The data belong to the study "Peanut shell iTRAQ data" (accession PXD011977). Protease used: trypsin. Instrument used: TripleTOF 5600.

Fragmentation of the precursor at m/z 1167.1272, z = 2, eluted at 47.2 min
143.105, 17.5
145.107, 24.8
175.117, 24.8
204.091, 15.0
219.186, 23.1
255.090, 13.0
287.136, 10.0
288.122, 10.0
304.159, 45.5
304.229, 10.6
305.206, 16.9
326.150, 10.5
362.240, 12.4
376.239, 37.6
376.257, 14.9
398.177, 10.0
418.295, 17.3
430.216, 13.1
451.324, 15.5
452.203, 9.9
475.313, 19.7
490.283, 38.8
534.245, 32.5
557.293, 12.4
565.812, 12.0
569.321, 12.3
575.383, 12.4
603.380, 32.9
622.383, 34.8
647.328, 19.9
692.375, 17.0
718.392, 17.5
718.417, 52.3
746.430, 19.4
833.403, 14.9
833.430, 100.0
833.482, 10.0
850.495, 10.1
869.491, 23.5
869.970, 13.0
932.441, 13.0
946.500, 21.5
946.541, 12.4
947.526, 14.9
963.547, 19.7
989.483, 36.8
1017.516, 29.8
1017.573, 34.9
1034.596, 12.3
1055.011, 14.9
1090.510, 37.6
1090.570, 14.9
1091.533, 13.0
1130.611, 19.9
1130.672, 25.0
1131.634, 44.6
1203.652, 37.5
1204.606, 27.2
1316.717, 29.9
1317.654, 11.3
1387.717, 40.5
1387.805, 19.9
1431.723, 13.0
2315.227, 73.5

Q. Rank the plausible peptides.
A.
1) (itraq8)-ANLDDLAILTGGEVITEER (prob. 99%)

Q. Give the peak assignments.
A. y1 at 175.117 | y2-NH3 at 287.136 | y2 at 304.159 | whole tag at 305.206 | b1 at 376.257 | b2 at 490.283 | y4 at 534.245 | a3 at 575.383 | b3 at 603.380 | y5 at 647.328 | b4 at 718.392 | y6 at 746.430 | b5 at 833.430 | y8 at 932.441 | b6 at 946.500 | y9 at 989.483 | b7 at 1017.573 | y10 at 1090.510 | b8 at 1130.611 | y11 at 1203.652 | y12 at 1316.717 | y13 at 1387.717

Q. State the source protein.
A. Chaperonin CPN60-like 2 (Ahy_B09g095227, A0A444XD96), residues 317 to 335 (shared; other genes: 1).

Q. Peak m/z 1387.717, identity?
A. What appears at m/z 1387.717 is y13, namely the last 13 residues (AILTGGEVITEER), charge 1+.

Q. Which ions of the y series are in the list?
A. y1, y2, y4, y5, y6, y8, y9, y10, y11, y12 and y13.

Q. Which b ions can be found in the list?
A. b1, b2, b3, b4, b5, b6, b7 and b8.